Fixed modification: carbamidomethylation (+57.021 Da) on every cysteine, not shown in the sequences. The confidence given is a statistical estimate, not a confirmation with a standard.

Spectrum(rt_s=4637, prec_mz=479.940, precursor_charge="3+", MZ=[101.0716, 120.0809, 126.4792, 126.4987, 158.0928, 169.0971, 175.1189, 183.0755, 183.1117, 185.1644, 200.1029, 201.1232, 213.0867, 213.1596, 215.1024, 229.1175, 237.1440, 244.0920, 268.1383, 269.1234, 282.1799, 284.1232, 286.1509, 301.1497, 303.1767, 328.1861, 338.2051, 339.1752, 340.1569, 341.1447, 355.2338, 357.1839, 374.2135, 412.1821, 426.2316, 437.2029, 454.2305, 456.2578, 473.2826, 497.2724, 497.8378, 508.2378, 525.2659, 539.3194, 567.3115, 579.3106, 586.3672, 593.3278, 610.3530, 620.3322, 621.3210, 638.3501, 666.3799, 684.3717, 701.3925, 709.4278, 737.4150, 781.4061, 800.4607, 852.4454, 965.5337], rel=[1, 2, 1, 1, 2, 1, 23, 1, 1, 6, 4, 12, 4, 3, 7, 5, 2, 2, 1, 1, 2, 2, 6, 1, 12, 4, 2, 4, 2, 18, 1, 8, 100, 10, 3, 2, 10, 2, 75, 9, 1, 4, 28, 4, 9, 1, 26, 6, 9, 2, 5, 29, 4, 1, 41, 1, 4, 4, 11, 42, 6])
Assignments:
m/z 101.0716: Imm-Q
m/z 158.0928: y1-17
m/z 169.0971: b2
m/z 175.1189: y1
m/z 185.1644: int(LV-28)
m/z 200.1029: int(AQ)
m/z 201.1232: int(DL-28)
m/z 213.0867: int(PD)
m/z 213.1596: int(LV)
m/z 215.1024: int(VD)
m/z 229.1175: int(DL)
m/z 237.1440: y4^2+
m/z 244.0920: int(DQ)
m/z 284.1232: b3
m/z 286.1509: y2-17
m/z 303.1767: y2
m/z 328.1861: int(LVD)
m/z 341.1447: int(PDQ)
m/z 355.2338: int(QLL)
m/z 357.1839: y3-17
m/z 374.2135: y3
m/z 412.1821: b4
m/z 454.2305: int(PDQL)
m/z 456.2578: y4-17
m/z 473.2826: y4
m/z 497.2724: a5
m/z 508.2378: b5-17
m/z 525.2659: b5
m/z 567.3115: int(PDQLL)
m/z 586.3672: y5
m/z 610.3530: a6
m/z 621.3210: b6-17
m/z 638.3501: b6
m/z 666.3799: int(PDQLLV)
m/z 684.3717: y6-17
m/z 701.3925: y6
m/z 709.4278: a7
m/z 737.4150: b7
m/z 800.4607: y7
m/z 852.4454: b8
m/z 965.5337: b9
Rank 1: APDQLLVDLVAQR
ID confidence: 99%
Mods: none
Share of listed intensity explained: 93%
Backbone bonds with an ion: 11 of 12
From protein: Vacuolar protein sorting-associated protein (SMACR_09548, A0A8S8ZY54)
Position in protein: 920-932

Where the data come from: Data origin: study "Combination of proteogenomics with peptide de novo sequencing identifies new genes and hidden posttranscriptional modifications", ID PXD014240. organism=Sordaria macrospora. Sample conditions: strain: R19027 (wild type); genotype: wild type; genome: PRJNA391581; material: mycelium; time: 7 days; medium: BMM liquid medium; method: trypsin digestion, pH 8. Proteins were cut into peptides with trypsin.